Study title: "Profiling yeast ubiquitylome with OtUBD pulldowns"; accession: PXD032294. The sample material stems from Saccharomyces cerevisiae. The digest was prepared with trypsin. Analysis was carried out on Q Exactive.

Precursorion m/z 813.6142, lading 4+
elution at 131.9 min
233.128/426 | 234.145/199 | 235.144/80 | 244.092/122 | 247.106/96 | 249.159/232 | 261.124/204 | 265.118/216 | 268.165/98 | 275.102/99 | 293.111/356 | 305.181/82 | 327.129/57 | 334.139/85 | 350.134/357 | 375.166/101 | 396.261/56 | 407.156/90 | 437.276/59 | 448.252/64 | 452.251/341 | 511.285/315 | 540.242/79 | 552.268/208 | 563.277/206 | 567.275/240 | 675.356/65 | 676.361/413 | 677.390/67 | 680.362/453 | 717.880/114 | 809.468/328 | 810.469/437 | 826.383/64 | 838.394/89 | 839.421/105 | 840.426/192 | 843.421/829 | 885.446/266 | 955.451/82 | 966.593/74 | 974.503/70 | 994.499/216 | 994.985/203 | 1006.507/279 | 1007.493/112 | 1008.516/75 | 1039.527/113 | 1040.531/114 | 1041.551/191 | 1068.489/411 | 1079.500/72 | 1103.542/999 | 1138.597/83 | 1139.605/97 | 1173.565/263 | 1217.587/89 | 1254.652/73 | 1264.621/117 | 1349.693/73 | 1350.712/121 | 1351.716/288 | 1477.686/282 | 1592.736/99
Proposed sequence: GYEYEYDQTDPVAKDPYNPYYLDFASK (very high, 99%)
Precursor error: -0.6 ppm
Matched intensity: 44%
Protein: Protein ECM21 (ECM21, P38167)
Position in protein: 638-664
Neutral mass: 3250.428 Da
Stretches of unproven order: G1-E3, Y4-D10, P11-K14, P16-Y17, S26-K27
Fragment matches: 1103.542 y9; 843.421 y7; 680.362 y6; 350.134 b3; 452.251 y4; 511.285 PVAKD internal; 1477.686 y12; 1006.507 y8; 567.275 y5; 994.499 y17^2; 552.268 y9^2; 234.145 y2; 375.166 PYN internal; 1592.736 y13; 268.165 PVA internal; 407.156 YDQ internal; 1217.587 y10; 334.139 DFA internal; 305.181 y3; 826.383 y7-NH3; 396.261 PVAK internal